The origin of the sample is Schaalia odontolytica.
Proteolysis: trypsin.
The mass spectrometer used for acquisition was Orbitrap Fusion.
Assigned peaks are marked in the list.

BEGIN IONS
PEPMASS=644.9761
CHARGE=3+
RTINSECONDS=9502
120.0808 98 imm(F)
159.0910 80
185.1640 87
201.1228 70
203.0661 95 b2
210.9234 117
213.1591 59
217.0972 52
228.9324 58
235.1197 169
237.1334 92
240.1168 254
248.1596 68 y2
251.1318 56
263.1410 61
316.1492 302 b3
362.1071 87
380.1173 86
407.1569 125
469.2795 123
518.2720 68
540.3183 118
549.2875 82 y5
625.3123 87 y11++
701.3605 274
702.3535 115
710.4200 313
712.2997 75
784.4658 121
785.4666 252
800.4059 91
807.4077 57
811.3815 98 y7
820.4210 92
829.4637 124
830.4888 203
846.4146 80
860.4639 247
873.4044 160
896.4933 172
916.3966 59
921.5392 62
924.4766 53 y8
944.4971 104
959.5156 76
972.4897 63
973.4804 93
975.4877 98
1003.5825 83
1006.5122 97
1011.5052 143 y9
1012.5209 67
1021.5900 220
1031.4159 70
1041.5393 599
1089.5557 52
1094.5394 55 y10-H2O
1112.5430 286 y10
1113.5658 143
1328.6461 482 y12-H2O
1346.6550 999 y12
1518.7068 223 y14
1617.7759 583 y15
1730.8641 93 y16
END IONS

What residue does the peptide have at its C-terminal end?
K, that is, lysine.

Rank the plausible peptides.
{"SDIVGDPHTSIFDATETK": "99%"}